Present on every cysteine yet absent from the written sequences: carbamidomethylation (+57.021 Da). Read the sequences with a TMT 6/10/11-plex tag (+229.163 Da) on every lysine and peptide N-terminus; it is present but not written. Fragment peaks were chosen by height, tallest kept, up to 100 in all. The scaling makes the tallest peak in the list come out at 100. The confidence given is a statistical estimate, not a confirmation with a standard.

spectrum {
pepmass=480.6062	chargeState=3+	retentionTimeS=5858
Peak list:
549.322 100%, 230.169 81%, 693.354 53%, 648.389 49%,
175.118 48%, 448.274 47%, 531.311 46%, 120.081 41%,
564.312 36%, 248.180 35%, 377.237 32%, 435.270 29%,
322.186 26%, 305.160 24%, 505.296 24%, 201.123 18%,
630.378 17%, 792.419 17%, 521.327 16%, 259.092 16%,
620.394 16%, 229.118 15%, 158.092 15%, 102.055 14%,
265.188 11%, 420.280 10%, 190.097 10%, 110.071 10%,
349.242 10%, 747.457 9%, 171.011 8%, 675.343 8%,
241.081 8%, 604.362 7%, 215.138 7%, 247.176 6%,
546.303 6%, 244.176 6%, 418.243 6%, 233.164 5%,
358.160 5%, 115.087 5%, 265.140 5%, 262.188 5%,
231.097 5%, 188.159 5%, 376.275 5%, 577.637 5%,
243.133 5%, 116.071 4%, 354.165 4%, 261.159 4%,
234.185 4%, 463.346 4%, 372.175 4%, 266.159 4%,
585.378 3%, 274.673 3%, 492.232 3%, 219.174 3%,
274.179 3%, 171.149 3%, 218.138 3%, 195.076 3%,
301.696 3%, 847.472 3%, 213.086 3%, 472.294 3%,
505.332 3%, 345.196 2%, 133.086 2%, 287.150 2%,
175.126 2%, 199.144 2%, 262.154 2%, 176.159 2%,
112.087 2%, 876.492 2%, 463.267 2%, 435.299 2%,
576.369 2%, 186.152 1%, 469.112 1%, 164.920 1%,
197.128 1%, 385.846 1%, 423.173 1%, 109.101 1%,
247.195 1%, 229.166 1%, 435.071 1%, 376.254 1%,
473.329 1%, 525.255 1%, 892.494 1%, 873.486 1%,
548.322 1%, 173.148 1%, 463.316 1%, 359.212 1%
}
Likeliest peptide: FATVVEELFR
Confidence: secure
Molecular formula: C65[13C]4H107N14[15N]O18 | Precursor mass error: -3.8 ppm | Matched intensity: 79% | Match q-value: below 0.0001 | From protein: Apoptosis regulator Bcl-2 (Bcl2, P10417) | Residues: 127-136 | Order not fixed by the main ion series: none
Fragment ions: 549.322: b3, 230.169: cleaved tag, 693.354: y5, 648.389: b4, 175.118: y1, 448.274: b2, 531.311: b3-H2O, 120.081: imm(F), 564.312: y4, 377.237: b1, 435.270: y3, 322.186: y2, 305.160: y2-NH3, 201.123: internal TV, 630.378: b4-H2O, 792.419: y6, 521.327: a3, 259.092: internal EE, 620.394: a4, 229.118: internal VE, 158.092: y1-NH3, 102.055: imm(E), 420.280: a2, 349.242: a1, 747.457: b5, 675.343: y5-H2O, 241.081: internal EE-H2O, 215.138: internal EL-CO, 546.303: y4-H2O, 418.243: y3-NH3, 233.164: internal LF-CO, 358.160: internal VEE, 231.097: internal EE-CO, 243.133: internal EL, 354.165: internal EEL-H2O, 261.159: internal LF, 372.175: internal EEL, 171.149: internal VV-CO, 218.138: y3++, 199.144: internal VV, 112.087: imm(R-NH3), 876.492: b6, 873.486: y7-H2O

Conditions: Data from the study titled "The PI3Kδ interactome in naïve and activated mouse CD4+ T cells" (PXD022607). The analysed material came from Mus musculus. Sample conditions: material: CD4+ T cell blasts; extract: streptavidin affinity purification; mixed: p110δ-AviTag vs control pull-down, unstimulated vs TCR-stimulated. The proteins were cleaved with trypsin. How were the spectra acquired? On Q Exactive Plus, using HCD.